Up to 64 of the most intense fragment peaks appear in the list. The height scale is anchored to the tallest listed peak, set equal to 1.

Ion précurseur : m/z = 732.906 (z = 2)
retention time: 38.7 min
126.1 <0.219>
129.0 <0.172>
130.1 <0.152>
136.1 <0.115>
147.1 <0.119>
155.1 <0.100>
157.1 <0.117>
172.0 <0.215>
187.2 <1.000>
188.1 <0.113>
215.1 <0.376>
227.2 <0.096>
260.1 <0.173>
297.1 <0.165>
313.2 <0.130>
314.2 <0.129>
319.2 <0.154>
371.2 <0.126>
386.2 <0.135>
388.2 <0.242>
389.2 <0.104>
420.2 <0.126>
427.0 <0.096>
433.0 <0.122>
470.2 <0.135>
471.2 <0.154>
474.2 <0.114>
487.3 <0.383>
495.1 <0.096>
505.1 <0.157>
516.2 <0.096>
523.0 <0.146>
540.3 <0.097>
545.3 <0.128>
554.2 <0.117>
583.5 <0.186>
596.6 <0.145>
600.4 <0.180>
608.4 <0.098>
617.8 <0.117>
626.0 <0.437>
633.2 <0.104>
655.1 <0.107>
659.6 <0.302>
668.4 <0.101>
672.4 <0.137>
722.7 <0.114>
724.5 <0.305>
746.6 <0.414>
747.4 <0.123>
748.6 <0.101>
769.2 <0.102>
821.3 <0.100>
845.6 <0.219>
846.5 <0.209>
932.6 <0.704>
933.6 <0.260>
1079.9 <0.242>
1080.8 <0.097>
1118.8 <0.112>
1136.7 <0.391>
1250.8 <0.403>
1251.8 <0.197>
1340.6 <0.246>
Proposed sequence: TLNGFSVSGDVKIK
Reliability: almost certain
Modifications: none
Explained intensity: 52%
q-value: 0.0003
Organism: Ruminiclostridium cellulolyticum
Precursor neutral mass: 1463.797 Da
Order taken from the database: T1-L2, G9-D10
Peak assignments:
m/z 147.1: y1
m/z 187.2: a2
m/z 215.1: b2
m/z 260.1: y2
m/z 386.2: b4
m/z 388.2: y3
m/z 487.3: y4
m/z 516.2: b5-17
m/z 540.3: y10^2+
m/z 626.0: y12^2+
m/z 659.6: y6
m/z 746.6: y7
m/z 747.4: y7 isotope
m/z 845.6: y8
m/z 932.6: y9
m/z 933.6: y9 isotope
m/z 1079.9: y10
m/z 1080.8: y10 isotope
m/z 1136.7: y11
m/z 1250.8: y12
m/z 1251.8: y12 isotope

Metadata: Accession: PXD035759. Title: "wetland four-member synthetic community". A four-species synthetic wetland community (cellulolytic fermenter, sulfate reducer, hydrogenotrophic and acetoclastic methanogens) was grown on cellulose for 7 days, with or without daily sulfate addition, to study cross-feeding and the response to sulfate intrusion. Conditions of this sample: organism: Ruminiclostridium cellulolyticum + Desulfovibrio vulgaris + Methanospirillum hungatei + Methanosaeta concilii; strain: H10 + Hildenborough + JF-1 + GP6; material: cells (quad-culture cell pellet); medium: modified VM medium with 10 g/L cellulose. Cleavage enzyme: trypsin. Spectra from LTQ Orbitrap Elite, fragmentation method HCD. Low-resolution MS/MS; allow 0.5 m/z on fragment masses.